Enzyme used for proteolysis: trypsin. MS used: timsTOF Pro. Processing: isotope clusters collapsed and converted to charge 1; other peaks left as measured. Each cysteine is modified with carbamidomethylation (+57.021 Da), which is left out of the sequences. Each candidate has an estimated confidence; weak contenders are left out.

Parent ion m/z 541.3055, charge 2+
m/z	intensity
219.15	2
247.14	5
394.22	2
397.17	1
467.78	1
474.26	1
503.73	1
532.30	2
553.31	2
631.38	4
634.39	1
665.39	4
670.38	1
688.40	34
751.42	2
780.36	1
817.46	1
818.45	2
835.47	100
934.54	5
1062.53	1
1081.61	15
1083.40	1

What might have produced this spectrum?
  FVFGEK(+86.04)IR - probable, 90%

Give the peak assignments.
a2 219.15
b2 247.14
b3 394.22
y7(2+) 467.78
p-H2O(2+) 532.30
y4 631.38
y5-H2O 670.38
y5 688.40
y6-H2O 817.46
y6-NH3 818.45
y6 835.47
y7 934.54
p 1081.61

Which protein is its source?
ATP-dependent RNA helicase A (Dhx9, O70133), residues 1045 to 1052.